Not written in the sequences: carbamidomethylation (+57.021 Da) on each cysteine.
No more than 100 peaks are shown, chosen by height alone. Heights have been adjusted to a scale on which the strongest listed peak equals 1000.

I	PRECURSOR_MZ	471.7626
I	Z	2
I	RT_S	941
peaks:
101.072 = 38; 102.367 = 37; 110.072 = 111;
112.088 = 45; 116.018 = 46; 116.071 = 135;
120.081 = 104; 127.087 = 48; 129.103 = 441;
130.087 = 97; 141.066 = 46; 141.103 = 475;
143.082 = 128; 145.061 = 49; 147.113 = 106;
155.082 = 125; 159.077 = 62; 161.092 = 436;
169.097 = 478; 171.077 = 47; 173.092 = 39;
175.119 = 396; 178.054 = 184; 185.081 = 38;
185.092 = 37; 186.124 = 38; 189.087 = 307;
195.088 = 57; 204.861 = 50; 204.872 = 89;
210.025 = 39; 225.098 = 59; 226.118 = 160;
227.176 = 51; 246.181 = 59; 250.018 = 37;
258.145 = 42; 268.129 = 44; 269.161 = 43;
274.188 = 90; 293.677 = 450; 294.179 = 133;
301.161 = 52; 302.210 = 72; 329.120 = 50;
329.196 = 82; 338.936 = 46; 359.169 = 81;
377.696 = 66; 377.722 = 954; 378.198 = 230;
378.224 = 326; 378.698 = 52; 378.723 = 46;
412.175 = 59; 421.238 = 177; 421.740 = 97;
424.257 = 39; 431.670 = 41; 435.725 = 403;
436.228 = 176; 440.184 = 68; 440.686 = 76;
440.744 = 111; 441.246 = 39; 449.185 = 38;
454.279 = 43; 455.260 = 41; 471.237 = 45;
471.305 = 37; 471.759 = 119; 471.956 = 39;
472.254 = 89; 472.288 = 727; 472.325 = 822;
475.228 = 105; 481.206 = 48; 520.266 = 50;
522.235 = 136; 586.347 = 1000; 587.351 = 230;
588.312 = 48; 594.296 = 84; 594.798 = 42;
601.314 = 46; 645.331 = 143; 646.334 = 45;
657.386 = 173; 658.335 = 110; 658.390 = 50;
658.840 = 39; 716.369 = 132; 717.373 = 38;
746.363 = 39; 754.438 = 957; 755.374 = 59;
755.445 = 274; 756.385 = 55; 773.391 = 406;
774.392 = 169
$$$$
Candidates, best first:
1. TSPAPWKR (0.95)
Modifications: none
Formula: C43H67N13O11
Calculated monoisotopic mass: 941.5083 Da
Error: +2.5 ppm
Matched intensity: 48%
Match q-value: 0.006
Protein: Serine/arginine repetitive matrix protein 2 (SRRM2, Q9UQ35)
Protein positions: 1856-1863
Taxon: Homo sapiens
Peak annotations: 586.35 -> y4 | 754.44 -> y6 | 377.72 -> y6++ | 169.10 -> internal-PA | 141.10 -> internal-PA-CO | 293.68 -> y4++ | 161.09 -> a2 | 175.12 -> y1 | 378.22 -> y6++ isotope | 189.09 -> b2 | 755.45 -> y6 isotope | 587.35 -> y4 isotope | 421.24 -> y7++ | 657.39 -> y5 | 294.18 -> y4++ isotope | 471.76 -> p++ | 421.74 -> y7++ isotope | 329.20 -> y5++ | 658.39 -> y5 isotope | 171.08 -> b2-H2O | 378.72 -> y6++ 2nd isotope | 112.09 -> imm. R-NH3 | 268.13 -> b3-H2O | 258.15 -> a3 | 185.09 -> internal-SP

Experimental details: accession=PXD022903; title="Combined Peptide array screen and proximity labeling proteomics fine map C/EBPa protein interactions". Derived from Homo sapiens. Experimental condition: strain: NB4; material: cells; extract: neutravidin pulldown of biotinylated proteins; method: BioID, label-free DDA, Q Exactive HF-X. Protein digestion was performed with trypsin. The data were collected using HCD fragmentation.